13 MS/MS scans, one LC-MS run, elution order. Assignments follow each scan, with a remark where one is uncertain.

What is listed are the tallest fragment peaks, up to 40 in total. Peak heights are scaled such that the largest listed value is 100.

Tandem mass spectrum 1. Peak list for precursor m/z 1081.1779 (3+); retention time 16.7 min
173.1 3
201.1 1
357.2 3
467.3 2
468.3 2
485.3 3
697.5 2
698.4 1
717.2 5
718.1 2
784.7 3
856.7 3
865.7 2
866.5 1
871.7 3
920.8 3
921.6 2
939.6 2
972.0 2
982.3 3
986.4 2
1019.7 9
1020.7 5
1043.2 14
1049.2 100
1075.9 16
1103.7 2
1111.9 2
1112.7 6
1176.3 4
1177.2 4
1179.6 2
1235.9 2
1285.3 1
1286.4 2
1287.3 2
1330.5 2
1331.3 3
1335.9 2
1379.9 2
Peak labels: [(173.1, "a2"), (357.2, "y3"), (468.3, "y4-NH3"), (485.3, "y4"), (717.2, "y13²⁺"), (871.7, "y16-H3PO4²⁺"), (920.8, "y16²⁺"), (1019.7, "y9"), (1020.7, "y9 isotope")]
Proposed peptide: SLENETLNKEEDCHS(ph)PTSKPPKPDQPLK (favoured, 75%)

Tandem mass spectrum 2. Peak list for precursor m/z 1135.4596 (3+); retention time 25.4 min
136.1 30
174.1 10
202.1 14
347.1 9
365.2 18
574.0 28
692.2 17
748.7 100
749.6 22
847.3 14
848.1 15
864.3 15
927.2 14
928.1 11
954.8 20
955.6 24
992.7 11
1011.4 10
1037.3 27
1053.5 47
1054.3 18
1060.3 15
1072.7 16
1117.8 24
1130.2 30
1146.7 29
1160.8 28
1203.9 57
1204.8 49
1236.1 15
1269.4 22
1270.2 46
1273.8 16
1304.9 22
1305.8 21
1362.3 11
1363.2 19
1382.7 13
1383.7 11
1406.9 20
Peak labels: [(136.1, "imm(Y)"), (174.1, "a2"), (202.1, "b2"), (347.1, "b3-H2O"), (365.2, "b3"), (927.2, "y15²⁺"), (1011.4, "b26³⁺"), (1203.9, "y20²⁺"), (1269.4, "y21²⁺"), (1304.9, "y22²⁺"), (1362.3, "y23²⁺")]
Proposed peptide: NSYNDSDAMSSSYESYDEEEEEEKGRQPK at M+1 (favoured, 70%); or NSYNDSDAMSSSYESYDEEEEEEKGRQ(deam)PK (outside chance, 10%); or NSYN(deam)DSDAMSSSYESYDEEEEEEKGRQPK (outside chance, 5%)

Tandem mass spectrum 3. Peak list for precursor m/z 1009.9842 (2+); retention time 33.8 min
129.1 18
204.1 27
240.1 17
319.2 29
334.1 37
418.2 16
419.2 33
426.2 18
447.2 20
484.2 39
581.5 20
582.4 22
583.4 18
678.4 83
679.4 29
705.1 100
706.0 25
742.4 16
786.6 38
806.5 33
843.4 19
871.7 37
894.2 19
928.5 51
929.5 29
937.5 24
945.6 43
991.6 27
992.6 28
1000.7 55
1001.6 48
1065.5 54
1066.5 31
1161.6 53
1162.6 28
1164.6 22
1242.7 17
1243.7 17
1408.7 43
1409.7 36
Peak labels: [(334.1, "b3"), (419.2, "a4"), (447.2, "b4"), (582.4, "a5"), (705.1, "y12²⁺"), (742.4, "y6"), (786.6, "y13²⁺"), (871.7, "y15²⁺"), (928.5, "y8"), (929.5, "y8 isotope"), (1000.7, "precursor-H2O²⁺"), (1065.5, "y9"), (1066.5, "y9 isotope"), (1164.6, "y10"), (1408.7, "y12"), (1409.7, "y12 isotope")]
Proposed peptide: FEGLYPFVHGEHTSQNR at M+1 (secure, 99%)
Modified residues: none
Chemical formula: C91H128N26O27
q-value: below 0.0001

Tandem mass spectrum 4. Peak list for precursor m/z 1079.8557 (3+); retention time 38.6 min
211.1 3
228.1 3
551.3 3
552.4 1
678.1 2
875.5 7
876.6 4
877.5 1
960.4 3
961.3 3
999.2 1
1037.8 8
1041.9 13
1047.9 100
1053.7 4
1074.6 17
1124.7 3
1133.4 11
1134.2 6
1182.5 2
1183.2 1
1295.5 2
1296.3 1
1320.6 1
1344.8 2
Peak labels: [(211.1, "b2-NH3"), (228.1, "b2"), (551.3, "b5"), (552.4, "b5 isotope"), (875.5, "y8"), (876.6, "y8 isotope"), (960.4, "b18²⁺"), (1133.4, "b22-H3PO4²⁺"), (1182.5, "b22²⁺")]
Proposed peptide: ARPPEPRPPSTPAPPVRDSCSS(ph)PPSLNYGK (outside chance, 35%); or ARPPEPRPPSTPAPPVRDSCS(ph)SPPSLNYGK (outside chance, 5%); or ARPPEPRPPSTPAPPVRDS(ph)CSSPPSLNYGK (outside chance, 5%)

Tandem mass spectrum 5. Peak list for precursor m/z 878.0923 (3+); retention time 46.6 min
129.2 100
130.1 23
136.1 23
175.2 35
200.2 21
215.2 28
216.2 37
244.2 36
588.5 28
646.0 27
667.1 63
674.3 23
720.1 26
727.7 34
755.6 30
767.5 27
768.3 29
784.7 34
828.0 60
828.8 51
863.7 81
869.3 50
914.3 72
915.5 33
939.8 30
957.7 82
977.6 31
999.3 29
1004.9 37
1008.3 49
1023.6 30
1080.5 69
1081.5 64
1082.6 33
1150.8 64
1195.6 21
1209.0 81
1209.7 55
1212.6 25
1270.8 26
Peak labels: [(175.2, "y1"), (216.2, "b2"), (674.3, "y5"), (720.1, "b13²⁺"), (767.5, "b14-H2O²⁺"), (1023.6, "y8"), (1080.5, "y9"), (1209.0, "y21²⁺")]
Proposed peptide: SKPNLLEHSESDTLGSDFELQER at M+1 (favoured, 80%)

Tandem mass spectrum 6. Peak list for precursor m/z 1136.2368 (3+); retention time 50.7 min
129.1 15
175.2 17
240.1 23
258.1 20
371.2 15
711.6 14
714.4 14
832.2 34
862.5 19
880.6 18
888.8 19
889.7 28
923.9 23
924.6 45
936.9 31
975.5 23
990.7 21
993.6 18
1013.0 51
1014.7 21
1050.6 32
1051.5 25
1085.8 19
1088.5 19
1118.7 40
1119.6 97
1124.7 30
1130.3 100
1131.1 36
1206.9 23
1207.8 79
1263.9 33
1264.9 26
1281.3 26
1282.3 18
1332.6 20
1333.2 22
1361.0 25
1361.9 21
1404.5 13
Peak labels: [(175.2, "y1"), (240.1, "b3-H2O"), (258.1, "b3"), (371.2, "b4"), (711.6, "y13²⁺"), (832.2, "y15²⁺"), (862.5, "b9-H2O"), (880.6, "b9 or y16-H2O²⁺"), (888.8, "y25³⁺"), (889.7, "y16²⁺"), (936.9, "y27³⁺"), (975.5, "b10-H2O"), (990.7, "y18²⁺"), (993.6, "b10"), (1050.6, "y30³⁺"), (1085.8, "b22²⁺"), (1088.5, "y10-H2O"), (1130.3, "precursor-H2O³⁺"), (1206.9, "y23²⁺"), (1263.9, "y24²⁺"), (1332.6, "y25²⁺"), (1361.0, "y26²⁺"), (1404.5, "y27²⁺ or y13-NH3")]
Proposed peptide: GSIILDSGHLSTASSSDDLKGEEGSFRGSVLQR at M+1 (probable, 85%)
Modified residues: none
Chemical formula: C142H233N43O54
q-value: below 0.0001

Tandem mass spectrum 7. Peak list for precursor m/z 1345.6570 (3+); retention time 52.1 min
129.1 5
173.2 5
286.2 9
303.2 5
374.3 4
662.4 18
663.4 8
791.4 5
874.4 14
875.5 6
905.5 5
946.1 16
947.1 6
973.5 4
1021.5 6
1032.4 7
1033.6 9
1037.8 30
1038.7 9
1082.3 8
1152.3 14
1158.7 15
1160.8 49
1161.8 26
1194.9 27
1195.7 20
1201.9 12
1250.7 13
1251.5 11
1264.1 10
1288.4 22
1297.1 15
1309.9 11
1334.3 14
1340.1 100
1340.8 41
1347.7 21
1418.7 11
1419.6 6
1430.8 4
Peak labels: [(129.1, "y1-H2O"), (173.2, "b2"), (286.2, "b3"), (303.2, "y3"), (374.3, "y4"), (662.4, "y7"), (663.4, "y7 isotope"), (791.4, "b7"), (874.4, "y9"), (875.5, "y9 isotope"), (1021.5, "y10"), (1033.6, "b9"), (1037.8, "y20²⁺"), (1082.3, "y31³⁺"), (1194.9, "y23²⁺"), (1288.4, "b12 or y36³⁺"), (1297.1, "b37³⁺")]
Proposed peptide: TALFENDKNAAIENDSVKPTRPSSNAIEFPDANCAGVK at M+1 (outside chance, 25%); or TALFENDKNAAIENDSVKPTRPSSN(deam)AIEFPDANCAGVK (outside chance, 5%)

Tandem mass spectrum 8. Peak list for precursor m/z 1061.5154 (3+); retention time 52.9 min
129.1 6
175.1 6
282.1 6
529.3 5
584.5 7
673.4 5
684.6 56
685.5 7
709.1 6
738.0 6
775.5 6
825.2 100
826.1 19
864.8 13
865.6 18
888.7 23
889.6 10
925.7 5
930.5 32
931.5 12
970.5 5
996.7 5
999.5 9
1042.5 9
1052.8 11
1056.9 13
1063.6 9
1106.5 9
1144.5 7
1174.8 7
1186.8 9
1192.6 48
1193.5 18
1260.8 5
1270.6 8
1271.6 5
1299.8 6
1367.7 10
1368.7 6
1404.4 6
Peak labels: [(175.1, "y1"), (529.3, "y5"), (673.4, "y7"), (684.6, "y13²⁺"), (825.2, "y16²⁺"), (864.8, "b17²⁺ or y25-H2O³⁺"), (999.5, "y29³⁺"), (1042.5, "y10-H2O"), (1052.8, "b21-H2O²⁺"), (1270.6, "y12"), (1271.6, "y12 isotope"), (1367.7, "y13"), (1368.7, "y13 isotope")]
Proposed peptide: ADTSPTYVRAPSGETPPSPPLEEEGSPGLSR at M+1 (probable, 90%)
Modified residues: none
Chemical formula: C136H213N37O51
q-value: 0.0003

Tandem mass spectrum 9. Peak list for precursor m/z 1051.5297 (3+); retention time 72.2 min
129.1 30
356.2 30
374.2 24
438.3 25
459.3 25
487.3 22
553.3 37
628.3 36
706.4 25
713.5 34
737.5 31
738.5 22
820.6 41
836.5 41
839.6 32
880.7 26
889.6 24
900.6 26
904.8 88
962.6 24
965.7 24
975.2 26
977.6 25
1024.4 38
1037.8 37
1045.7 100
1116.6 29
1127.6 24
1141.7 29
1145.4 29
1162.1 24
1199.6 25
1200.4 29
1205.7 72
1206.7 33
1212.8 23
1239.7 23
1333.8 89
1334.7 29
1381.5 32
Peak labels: [(129.1, "y1-H2O"), (356.2, "b5-H2O"), (374.2, "b5"), (438.3, "y3"), (459.3, "a6"), (487.3, "b6"), (553.3, "y4"), (737.5, "y6"), (836.5, "y7"), (889.6, "y23³⁺"), (962.6, "b19²⁺"), (965.7, "y8"), (975.2, "y26³⁺"), (977.6, "y17²⁺"), (1045.7, "precursor-H2O³⁺"), (1116.6, "y9"), (1199.6, "b12"), (1333.8, "y23²⁺")]
Proposed peptide: SAASGIPYHSEVPVSLKEAIC(triox)EVALDYKK (uncertain, 40%)

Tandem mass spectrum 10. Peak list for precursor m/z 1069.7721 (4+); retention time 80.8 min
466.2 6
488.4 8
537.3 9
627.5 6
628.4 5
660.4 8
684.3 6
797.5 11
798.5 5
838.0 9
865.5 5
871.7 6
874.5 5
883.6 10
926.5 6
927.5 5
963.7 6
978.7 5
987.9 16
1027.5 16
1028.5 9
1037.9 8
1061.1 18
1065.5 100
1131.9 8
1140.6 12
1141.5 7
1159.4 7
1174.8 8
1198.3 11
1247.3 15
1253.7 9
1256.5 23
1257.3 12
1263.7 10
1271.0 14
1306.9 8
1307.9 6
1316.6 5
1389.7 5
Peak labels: [(466.2, "b5"), (488.4, "y5"), (537.3, "b6"), (627.5, "y12²⁺"), (660.4, "y7"), (684.3, "b7"), (797.5, "y8"), (838.0, "y23³⁺"), (865.5, "b9-H2O"), (883.6, "b9"), (926.5, "y9"), (1027.5, "y10"), (1131.9, "y30³⁺"), (1140.6, "y11"), (1141.5, "y11 isotope"), (1198.3, "y32³⁺"), (1247.3, "y33³⁺ or y23-H2O²⁺"), (1253.7, "y12"), (1256.5, "y23²⁺"), (1263.7, "b34³⁺"), (1271.0, "y34³⁺"), (1306.9, "y24²⁺")]
Proposed peptide: EGAAHAFAQYNLDQFTPVKIEGYEDQVLITEHGDLGNGK at M+1 (favoured, 80%)

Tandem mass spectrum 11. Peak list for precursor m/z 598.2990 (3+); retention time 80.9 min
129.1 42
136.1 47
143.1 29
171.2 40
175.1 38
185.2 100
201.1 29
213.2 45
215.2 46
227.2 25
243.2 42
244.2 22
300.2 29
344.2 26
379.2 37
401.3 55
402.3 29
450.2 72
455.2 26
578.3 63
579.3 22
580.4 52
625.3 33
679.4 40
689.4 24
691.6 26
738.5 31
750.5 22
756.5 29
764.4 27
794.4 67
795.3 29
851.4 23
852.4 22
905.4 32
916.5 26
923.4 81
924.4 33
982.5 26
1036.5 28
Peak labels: [(143.1, "a2"), (171.2, "b2"), (175.1, "y1"), (300.2, "b3"), (379.2, "y3"), (450.2, "y4"), (578.3, "y5"), (579.3, "y5 isotope"), (625.3, "b6-H2O"), (679.4, "y6"), (738.5, "b7-H2O"), (756.5, "b7"), (794.4, "y7"), (795.3, "y7 isotope"), (851.4, "b8-H2O"), (923.4, "y8"), (924.4, "y8 isotope"), (1036.5, "y9")]
Proposed peptide: VAELETLLEDTQATCR at M+1 (secure, 99%)
Modified residues: none
Chemical formula: C74H126N20O29S
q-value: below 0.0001

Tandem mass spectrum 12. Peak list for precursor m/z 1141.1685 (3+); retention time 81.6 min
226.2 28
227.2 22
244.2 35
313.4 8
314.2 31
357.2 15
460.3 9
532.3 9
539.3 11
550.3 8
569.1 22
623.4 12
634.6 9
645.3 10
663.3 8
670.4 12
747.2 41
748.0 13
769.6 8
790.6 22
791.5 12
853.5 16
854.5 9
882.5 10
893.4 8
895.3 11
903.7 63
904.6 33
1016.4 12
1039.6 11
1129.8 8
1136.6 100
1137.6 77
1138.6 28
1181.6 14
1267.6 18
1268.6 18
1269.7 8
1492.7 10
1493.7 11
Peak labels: [(226.2, "y2-H2O"), (244.2, "y2"), (460.3, "y4"), (532.3, "b5-H2O"), (550.3, "b5"), (569.1, "y9²⁺"), (623.4, "y5"), (634.6, "y10²⁺"), (645.3, "b6-H2O"), (663.3, "b6"), (747.2, "y12²⁺"), (790.6, "y13²⁺"), (853.5, "y7"), (854.5, "y7 isotope"), (1039.6, "y8"), (1136.6, "y9"), (1137.6, "y9 isotope"), (1267.6, "y10"), (1268.6, "y10 isotope"), (1492.7, "y12"), (1493.7, "b14-H2O")]
Proposed peptide: SEGFELYNNSAQNGSP(ox)ESPQMPWTEYSEPK at M+2 (probable, 85%)
Modified residues: oxidation on P16
Chemical formula: C148H211N37O55S

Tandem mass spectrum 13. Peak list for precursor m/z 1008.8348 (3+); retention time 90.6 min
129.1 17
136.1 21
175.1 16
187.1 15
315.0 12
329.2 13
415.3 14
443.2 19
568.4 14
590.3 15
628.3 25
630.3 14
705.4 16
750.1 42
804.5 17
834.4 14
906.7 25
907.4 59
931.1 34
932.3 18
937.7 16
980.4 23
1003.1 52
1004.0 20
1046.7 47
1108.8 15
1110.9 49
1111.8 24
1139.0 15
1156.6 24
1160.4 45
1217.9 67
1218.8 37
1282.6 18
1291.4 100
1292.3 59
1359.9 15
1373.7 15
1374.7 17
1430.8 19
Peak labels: [(175.1, "y1"), (415.3, "a4"), (443.2, "b4"), (590.3, "b5"), (705.4, "b6"), (750.1, "y14²⁺"), (804.5, "b7"), (937.7, "y17²⁺"), (1003.1, "y18²⁺"), (1046.7, "y19²⁺"), (1110.9, "y20²⁺"), (1160.4, "y21²⁺"), (1217.9, "y22²⁺"), (1282.6, "y23-NH3²⁺ or y23-H2O²⁺"), (1291.4, "y23²⁺"), (1359.9, "y24²⁺")]
Proposed peptide: SFAHFDVQSMLFDLNEAAANRVSVAQR at M+1 (probable, 90%)
Modified residues: none
Chemical formula: C132H203N39O41S
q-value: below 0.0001

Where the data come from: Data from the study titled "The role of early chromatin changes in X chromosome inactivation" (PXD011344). The specimen is from Mus musculus. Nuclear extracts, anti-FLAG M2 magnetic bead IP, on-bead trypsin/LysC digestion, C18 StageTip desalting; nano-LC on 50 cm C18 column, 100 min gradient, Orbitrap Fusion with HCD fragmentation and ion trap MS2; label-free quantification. Conditions of this sample: strain: TX1072 female embryonic stem cell line or derived clone; material: embryonic stem cell nuclear extract; extract: anti-FLAG immunoprecipitation, on-bead digest. Digestion enzyme: trypsin. The fragmentation method was HCD, and the measurements were made on Orbitrap Fusion. Low-resolution MS/MS; allow 0.5 m/z on fragment masses.